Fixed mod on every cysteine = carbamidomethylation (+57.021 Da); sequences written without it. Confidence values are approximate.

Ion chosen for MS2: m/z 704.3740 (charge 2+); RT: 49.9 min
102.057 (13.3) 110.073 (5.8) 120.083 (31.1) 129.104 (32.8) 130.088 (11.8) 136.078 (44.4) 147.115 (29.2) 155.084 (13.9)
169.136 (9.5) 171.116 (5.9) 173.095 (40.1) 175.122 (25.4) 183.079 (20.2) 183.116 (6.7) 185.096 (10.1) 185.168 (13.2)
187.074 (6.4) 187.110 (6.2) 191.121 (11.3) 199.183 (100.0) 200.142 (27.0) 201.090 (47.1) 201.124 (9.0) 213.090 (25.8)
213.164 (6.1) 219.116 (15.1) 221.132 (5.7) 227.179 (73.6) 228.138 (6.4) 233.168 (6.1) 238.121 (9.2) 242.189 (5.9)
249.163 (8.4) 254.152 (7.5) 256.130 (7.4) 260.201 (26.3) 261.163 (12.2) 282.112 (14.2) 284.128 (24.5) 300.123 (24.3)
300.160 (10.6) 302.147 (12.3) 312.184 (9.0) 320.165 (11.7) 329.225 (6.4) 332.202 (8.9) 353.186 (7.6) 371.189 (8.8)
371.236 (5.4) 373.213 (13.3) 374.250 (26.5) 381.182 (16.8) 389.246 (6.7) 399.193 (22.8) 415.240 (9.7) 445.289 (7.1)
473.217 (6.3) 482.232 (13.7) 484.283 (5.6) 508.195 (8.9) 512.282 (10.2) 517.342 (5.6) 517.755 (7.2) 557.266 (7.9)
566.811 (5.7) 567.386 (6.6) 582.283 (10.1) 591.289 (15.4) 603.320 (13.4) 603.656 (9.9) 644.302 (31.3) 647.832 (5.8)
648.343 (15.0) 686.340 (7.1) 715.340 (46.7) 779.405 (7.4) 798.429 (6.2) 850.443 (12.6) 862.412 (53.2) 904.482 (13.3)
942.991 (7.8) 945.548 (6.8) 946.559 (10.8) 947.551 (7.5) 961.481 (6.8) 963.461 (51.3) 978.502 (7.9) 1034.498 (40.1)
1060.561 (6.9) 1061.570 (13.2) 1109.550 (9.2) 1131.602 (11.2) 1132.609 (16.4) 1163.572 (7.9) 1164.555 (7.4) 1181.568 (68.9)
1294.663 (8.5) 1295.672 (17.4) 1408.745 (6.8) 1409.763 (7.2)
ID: IIFATFASNMHR (prob. 99%)
PTMs: none
Molecular formula: C64H98N18O16S
Theoretical neutral mass: 1406.7129 Da
Explained intensity: 40%
Protein match: Ribonuclease J (rnjA, A0A1D2KE14)
Residues: 226-237
Stretches of unproven order: N9-M10
Peak assignments: 110.073 imm H | 120.083 imm F | 175.122 y1 | 199.183 a2 | 227.179 b2 | 312.184 y2 | 320.165 int(FAT) | 332.202 int(IFA) | 374.250 b3 | 445.289 b4 | 482.232 y8++ | 517.755 y9++ | 557.266 y4 | 582.283 y10-H2O++ | 591.289 y10++ | 644.302 y5 | 647.832 y11++ | 715.340 y6 | 862.412 y7 | 963.461 y8 | 1034.498 y9 | 1181.568 y10 | 1294.663 y11

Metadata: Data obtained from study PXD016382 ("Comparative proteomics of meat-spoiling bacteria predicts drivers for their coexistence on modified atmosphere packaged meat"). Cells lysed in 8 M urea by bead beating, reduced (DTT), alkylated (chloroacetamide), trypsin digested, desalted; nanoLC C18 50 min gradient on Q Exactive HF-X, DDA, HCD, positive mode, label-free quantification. Conditions of this sample: material: bacterial cells; medium: meat simulation medium; time: exponential growth phase. The peptides come from proteins digested with trypsin. Instrument: Q Exactive HF-X (fragmentation by HCD).